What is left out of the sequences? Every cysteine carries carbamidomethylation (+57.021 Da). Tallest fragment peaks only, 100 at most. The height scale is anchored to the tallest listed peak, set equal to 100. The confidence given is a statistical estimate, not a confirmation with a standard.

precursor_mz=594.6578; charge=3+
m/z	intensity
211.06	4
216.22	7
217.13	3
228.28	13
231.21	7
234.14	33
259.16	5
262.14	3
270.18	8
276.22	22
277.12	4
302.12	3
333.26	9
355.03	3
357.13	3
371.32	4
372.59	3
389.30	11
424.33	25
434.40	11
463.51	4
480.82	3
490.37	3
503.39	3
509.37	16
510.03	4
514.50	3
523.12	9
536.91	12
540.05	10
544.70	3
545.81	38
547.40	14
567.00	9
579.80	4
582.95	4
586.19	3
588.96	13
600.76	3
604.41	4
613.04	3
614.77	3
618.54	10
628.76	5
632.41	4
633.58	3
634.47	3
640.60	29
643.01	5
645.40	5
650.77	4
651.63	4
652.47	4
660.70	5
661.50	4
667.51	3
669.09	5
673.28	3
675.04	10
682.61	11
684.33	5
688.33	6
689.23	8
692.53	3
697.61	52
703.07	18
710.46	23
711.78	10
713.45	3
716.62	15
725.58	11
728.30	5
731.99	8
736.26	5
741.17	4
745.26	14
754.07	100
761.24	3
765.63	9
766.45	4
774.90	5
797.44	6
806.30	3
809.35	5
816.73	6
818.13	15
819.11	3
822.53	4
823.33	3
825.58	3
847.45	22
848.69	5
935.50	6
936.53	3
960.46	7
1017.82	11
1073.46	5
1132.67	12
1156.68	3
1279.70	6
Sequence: FKLNFDGLHYLTVSK, probability 0.99
PTMs: none | Molecular formula: C85H128N20O22 | Calculated monoisotopic mass: 1780.9512 Da | Precursor mass error: +0.2 ppm | Share of listed intensity explained: 62% | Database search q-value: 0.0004 | Source protein: Kettin homolog (ketn-1, V6CLP5) | Location: 4144-4158 | Measured neutral mass: 1780.952 Da
Labelled peaks: 754.07: y13^2 | 697.61: y12^2 | 545.81: y14^3 | 234.14: y2 | 640.60: y11^2 | 424.33: y7^2 | 710.46: y6 | 276.22: b2 | 847.45: y7 | 509.37: y9^2 | 716.62: b12-H2O^2 | 818.13: y14^2 | 547.40: y5 | 588.96: parent-H2O^3 | 536.91: b9^2 | 1132.67: y10 | 725.58: b12^2 | 434.40: y4 | 389.30: b3 | 618.54: b10^2 | 675.04: b11^2 | 567.00: y10^2 | 333.26: y3 | 216.22: y2-H2O | 935.50: b8 | 1279.70: y11 | 259.16: b2-NH3 | 371.32: b3-H2O | 822.53: b7 | 632.41: b5-H2O | 480.82: y8^2 | 936.53: b8 iso1 | 823.33: b7 iso1 | 503.39: b4

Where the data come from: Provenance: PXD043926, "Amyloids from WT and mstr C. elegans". Taxonomy: Caenorhabditis elegans. The study profiles the amyloid proteome of Caenorhabditis elegans, comparing wild-type (N2) worms with an mstr strain. Amyloids were enriched from young adult worms and analysed by bottom-up proteomics. The sample: strain: N2; genotype: wild type; material: whole worms; time: young adult; extract: amyloid enrichment (water-recovered, NaCl-precipitated insoluble fraction). The peptides come from proteins digested with trypsin. Fragment spectra were generated by HCD and measured on Orbitrap Fusion Lumos. The fragment scans are low resolution (about ±0.5 m/z).